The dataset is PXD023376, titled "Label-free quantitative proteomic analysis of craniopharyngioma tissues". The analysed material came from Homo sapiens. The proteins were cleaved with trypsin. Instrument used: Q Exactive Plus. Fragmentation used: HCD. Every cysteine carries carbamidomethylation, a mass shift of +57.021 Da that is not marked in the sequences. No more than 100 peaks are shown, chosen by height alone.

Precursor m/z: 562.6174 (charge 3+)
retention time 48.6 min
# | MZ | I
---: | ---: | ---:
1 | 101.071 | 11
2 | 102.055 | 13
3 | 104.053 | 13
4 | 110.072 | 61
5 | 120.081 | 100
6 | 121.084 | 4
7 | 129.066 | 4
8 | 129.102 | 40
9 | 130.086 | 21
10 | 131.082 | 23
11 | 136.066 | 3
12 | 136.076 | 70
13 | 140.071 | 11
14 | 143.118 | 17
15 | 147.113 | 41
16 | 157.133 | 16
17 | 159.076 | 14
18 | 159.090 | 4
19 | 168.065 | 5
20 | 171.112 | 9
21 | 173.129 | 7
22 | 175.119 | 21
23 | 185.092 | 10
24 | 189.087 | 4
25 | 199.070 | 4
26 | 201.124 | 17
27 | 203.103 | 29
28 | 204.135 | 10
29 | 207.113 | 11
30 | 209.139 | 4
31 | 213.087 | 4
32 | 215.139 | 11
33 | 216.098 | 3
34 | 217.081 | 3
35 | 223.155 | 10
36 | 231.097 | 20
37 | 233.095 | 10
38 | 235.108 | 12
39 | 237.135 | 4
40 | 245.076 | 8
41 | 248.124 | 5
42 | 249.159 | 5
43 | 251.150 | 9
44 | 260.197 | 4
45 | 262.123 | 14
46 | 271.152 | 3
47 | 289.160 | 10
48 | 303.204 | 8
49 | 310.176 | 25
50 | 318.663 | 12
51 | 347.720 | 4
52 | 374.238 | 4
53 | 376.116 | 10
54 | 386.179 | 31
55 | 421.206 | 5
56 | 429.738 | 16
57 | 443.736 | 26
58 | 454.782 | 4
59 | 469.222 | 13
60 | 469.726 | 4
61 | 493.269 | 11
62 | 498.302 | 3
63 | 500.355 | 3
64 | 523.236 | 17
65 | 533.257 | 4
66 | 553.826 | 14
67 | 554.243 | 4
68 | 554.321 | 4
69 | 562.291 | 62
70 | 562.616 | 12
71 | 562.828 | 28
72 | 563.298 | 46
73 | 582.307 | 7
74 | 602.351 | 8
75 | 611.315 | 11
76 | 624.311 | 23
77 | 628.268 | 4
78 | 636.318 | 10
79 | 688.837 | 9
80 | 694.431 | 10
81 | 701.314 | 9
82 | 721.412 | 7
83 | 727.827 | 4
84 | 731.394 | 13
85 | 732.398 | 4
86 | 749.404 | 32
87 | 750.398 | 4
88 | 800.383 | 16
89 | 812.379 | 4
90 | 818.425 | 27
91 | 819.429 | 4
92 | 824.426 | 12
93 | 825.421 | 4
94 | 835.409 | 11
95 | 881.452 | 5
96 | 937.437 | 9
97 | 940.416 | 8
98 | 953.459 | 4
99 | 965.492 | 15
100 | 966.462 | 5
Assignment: NRN[Deamidated]HLLHVFDEYK
P(correct): 65%
Other contenders: N[Deamidated]RNHLLHVFDEYK [35%]
The doubt is over which residue is modified.
Protein's organism: Homo sapiens
Observed mass: 1684.830 Da
Peaks accounted for (best match): 102.055 is imm E; 110.072 is imm H; 120.081 is imm F; 121.084 is imm F isotope; 129.102 is y1-H2O; 130.086 is y1-NH3; 136.076 is imm Y; 147.113 is y1; 209.139 is internal HV-CO; 217.081 is internal DE-CO; 223.155 is internal HL-CO; 237.135 is internal HV; 245.076 is internal DE; 251.150 is internal HL; 262.123 is b4 2+; 271.152 is b2; 310.176 is y2; 318.663 is b5 2+; 386.179 is b3; 421.206 is y3-H2O; 443.736 is b7 2+; 469.222 is y7 2+; 469.726 is y7 2+ isotope; 493.269 is b8 2+; 523.236 is b4; 554.243 is y4; 562.616 is parent 3+; 582.307 is y9 2+; 624.311 is b10 2+; 636.318 is b5; 688.837 is b11 2+; 701.314 is y5; 721.412 is a6; 731.394 is b6-H2O; 732.398 is b6-H2O isotope; 749.404 is b6; 800.383 is y6; 937.437 is y7